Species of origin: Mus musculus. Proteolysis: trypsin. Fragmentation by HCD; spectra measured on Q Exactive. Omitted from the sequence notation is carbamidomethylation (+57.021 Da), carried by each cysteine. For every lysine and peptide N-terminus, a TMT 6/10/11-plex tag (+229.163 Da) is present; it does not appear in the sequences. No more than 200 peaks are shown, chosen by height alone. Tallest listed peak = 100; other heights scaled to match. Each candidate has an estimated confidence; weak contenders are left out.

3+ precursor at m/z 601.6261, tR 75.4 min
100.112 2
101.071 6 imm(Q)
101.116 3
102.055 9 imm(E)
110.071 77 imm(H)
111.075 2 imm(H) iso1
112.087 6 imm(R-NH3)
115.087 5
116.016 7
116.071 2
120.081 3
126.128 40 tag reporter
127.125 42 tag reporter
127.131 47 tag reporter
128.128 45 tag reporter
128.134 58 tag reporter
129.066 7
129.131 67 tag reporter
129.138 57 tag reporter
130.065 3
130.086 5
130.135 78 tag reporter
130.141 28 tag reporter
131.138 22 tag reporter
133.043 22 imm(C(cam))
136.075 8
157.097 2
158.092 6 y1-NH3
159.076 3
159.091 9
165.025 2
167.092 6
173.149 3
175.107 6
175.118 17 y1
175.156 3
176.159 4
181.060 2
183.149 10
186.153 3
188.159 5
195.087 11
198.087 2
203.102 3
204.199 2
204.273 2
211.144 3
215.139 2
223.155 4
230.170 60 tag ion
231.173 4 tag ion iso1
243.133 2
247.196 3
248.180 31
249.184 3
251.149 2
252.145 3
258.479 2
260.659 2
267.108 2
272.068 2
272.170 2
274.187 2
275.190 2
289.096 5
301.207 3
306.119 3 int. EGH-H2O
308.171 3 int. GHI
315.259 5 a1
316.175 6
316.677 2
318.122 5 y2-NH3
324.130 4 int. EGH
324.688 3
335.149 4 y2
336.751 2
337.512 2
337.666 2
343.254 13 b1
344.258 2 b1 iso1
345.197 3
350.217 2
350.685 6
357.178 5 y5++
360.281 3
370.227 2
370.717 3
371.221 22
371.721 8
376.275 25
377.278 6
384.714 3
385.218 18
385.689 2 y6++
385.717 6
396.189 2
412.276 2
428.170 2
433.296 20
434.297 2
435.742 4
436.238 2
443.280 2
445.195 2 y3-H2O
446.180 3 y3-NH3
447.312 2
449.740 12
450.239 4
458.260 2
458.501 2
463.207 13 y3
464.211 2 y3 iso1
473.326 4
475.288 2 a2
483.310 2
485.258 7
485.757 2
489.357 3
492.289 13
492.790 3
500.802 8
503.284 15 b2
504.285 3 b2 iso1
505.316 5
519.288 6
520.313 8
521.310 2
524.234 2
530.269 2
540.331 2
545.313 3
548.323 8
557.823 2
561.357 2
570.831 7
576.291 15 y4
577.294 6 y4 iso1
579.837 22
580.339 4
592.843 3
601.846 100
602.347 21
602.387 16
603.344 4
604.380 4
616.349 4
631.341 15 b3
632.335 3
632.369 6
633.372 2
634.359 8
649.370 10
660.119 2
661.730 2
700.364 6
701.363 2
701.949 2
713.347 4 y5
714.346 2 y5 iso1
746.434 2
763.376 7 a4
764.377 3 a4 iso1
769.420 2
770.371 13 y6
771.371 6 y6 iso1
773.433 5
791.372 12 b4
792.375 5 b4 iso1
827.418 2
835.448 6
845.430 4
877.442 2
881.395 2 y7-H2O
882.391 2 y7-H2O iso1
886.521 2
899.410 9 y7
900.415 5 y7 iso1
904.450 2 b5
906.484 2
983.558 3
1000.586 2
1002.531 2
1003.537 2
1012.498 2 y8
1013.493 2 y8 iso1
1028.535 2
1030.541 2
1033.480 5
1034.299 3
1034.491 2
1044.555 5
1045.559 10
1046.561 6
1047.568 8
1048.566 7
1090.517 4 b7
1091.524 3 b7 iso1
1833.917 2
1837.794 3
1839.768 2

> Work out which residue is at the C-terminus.
R (arginine).

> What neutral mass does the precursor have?
M = (m/z − 1.00728) × 3 = 1801.856 Da.

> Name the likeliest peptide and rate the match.
ICQCLEGHIQCR
Estimated confidence: 99%

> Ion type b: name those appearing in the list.
b1, b2, b3, b4, b5 and b7.

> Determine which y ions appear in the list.
y1, y2, y3, y4, y5, y6, y7 and y8.

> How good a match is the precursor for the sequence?
The calculated m/z is 601.6269, so the error is -1.3 ppm.